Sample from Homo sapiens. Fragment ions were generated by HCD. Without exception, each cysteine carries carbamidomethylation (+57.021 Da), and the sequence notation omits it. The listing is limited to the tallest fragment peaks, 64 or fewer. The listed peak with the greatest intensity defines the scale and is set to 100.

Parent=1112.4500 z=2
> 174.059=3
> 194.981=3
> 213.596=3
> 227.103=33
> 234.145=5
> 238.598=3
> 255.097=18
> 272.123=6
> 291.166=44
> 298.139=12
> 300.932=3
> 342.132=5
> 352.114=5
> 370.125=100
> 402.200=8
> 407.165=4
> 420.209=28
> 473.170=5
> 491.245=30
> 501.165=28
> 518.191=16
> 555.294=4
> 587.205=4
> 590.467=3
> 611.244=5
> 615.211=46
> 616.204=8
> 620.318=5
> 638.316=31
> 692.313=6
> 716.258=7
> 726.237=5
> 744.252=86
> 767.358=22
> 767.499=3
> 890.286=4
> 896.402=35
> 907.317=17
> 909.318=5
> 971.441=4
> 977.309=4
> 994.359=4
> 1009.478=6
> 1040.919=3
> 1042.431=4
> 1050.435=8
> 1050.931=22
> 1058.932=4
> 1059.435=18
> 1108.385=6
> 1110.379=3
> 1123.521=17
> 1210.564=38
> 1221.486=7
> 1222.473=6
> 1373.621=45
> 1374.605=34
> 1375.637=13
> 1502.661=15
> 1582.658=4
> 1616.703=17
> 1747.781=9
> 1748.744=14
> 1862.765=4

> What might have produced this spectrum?
* TMEDMNEYSNIEEFAEGSK [very strong]

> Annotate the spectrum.
ion	m/z
y2	234.145
y3	291.166
y4	420.209
y5	491.245
y6	638.316
y7	767.358
y8	896.402
y9	1009.478
y10	1123.521
y11	1210.564
y12	1373.621
y13	1502.661
y14	1616.703
y16	1862.765
y4-H2O	402.200

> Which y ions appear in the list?
y2, y3, y4, y5, y6, y7, y8, y9, y10, y11, y12, y13, y14 and y16.